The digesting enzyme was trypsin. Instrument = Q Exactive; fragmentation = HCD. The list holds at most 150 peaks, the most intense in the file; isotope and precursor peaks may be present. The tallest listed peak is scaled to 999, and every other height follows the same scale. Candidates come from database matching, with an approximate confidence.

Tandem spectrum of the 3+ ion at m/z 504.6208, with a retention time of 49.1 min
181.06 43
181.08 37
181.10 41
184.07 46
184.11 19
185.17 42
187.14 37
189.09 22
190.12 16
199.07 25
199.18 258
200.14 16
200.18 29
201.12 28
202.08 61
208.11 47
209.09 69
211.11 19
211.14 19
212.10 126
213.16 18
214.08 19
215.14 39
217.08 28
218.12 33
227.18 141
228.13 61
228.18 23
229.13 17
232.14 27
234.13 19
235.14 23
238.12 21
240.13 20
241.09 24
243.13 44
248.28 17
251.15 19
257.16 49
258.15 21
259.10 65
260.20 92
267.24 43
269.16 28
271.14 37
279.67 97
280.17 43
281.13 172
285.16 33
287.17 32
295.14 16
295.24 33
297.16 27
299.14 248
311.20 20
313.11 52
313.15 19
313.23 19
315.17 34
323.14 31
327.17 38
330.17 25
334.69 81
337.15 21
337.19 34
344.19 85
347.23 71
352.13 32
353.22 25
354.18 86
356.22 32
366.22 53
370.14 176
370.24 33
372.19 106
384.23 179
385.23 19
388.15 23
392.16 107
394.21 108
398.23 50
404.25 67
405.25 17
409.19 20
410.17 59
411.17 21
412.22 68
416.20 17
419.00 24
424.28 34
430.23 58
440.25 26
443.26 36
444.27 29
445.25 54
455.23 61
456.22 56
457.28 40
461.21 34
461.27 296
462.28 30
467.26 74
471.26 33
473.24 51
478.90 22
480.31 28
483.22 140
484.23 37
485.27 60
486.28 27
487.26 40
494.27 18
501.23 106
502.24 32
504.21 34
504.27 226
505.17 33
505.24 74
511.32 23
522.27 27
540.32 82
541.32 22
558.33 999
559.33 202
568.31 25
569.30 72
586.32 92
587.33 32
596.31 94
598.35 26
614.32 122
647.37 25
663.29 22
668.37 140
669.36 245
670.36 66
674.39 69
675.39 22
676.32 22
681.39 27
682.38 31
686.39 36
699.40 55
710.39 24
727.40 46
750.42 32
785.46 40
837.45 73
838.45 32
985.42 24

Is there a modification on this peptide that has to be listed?
Modifications to report: none.

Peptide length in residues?
Number of residues: 16.

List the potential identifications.
LLESGGGLVQPGGSLK
Chance of being right: 99%

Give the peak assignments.
| m/z | ion |
|---|---|
| 260.20 | y2 |
| 347.23 | y3 |
| 404.25 | y4 |
| 461.27 | y5 |
| 558.33 | y6 |
| 279.67 | y6²⁺ |
| 686.39 | y7 |
| 785.46 | y8 |
| 227.18 | b2 |
| 614.32 | b7 |
| 727.40 | b8 |
| 443.26 | y5-H2O |
| 668.37 | y7-H2O |
| 669.36 | y7-NH3 |
| 334.69 | y7-H2O²⁺ |
| 384.23 | y8-H2O²⁺ |
| 596.31 | b7-H2O |
| 199.18 | a2 |
| 586.32 | a7 |
| 699.40 | a8 |
| 184.07 | internal-SGG-H2O |
| 185.17 | internal-LV-CO |
| 189.09 | internal-ES-CO |
| 199.07 | internal-ES-H2O |
| 200.14 | internal-VQ-CO |
| 201.12 | internal-SL |
| 202.08 | internal-SGG |
| 212.10 | internal-PGG |
| 213.16 | internal-LV |
| 215.14 | internal-LE-CO |
| 217.08 | internal-ES |
| 228.13 | internal-VQ |
| 240.13 | internal-GSL-H2O |
| 243.13 | internal-LE |
| 258.15 | internal-GSL |
| 259.10 | internal-SGGG |
| 285.16 | internal-GGGL |
| 299.14 | internal-PGGS |
| 315.17 | internal-GGSL |
| 330.17 | internal-LES |
| 412.22 | internal-PGGSL |
| 200.18 | a2 iso1 |
| 228.18 | b2 iso1 |
| 280.17 | y6²⁺ iso1 |
| 405.25 | y4 iso1 |
| 462.28 | y5 iso1 |
| 559.33 | y6 iso1 |
| 670.36 | y7-NH3 iso1 |

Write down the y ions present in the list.
y2, y3, y4, y5, y6, y7 and y8.

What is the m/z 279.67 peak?
m/z 279.67 is identified as y6²⁺, representing the last 6 residues (PGGSLK), charge 2+.

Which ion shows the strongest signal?
m/z 558.33 is due to y6, that is, the last 6 residues (PGGSLK), charge 1+.

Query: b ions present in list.
b2, b7 and b8.